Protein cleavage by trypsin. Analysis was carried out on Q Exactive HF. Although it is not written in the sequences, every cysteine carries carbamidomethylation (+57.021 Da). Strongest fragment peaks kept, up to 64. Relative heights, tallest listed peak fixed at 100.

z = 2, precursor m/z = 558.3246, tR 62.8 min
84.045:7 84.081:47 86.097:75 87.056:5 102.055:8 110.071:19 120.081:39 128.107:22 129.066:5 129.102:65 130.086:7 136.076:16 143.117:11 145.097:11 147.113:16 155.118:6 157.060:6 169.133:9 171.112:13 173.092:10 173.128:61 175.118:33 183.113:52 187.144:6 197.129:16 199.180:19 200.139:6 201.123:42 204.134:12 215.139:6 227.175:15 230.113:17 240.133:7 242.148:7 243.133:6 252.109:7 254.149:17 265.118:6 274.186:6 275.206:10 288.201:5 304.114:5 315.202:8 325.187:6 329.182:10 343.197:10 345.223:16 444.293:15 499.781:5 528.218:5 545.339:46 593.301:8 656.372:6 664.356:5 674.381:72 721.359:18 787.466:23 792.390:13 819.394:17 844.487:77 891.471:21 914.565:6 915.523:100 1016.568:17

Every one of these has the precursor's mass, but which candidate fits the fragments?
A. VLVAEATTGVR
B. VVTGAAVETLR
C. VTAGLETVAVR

Candidate C.

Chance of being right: 99%
What each peak is: 84.045 imm. E-H2O | 86.097 imm. L/I | 102.055 imm. E | 129.066 internal AG | 143.117 internal GL-CO | 145.097 internal TA-CO | 171.112 internal GL | 173.092 internal TA | 173.128 a2 | 175.118 y1 | 183.113 b2-H2O | 201.123 b2 | 215.139 internal LE-CO | 230.113 internal TAG | 242.148 internal AGL | 243.133 internal LE | 254.149 b3-H2O | 274.186 y2 | 329.182 b4 | 343.197 internal TAGL | 345.223 y3 | 444.293 y4 | 499.781 y10-H2O 2+ | 545.339 y5 | 656.372 y6-H2O | 674.381 y6 | 787.466 y7 | 844.487 y8 | 915.523 y9 | 1016.568 y10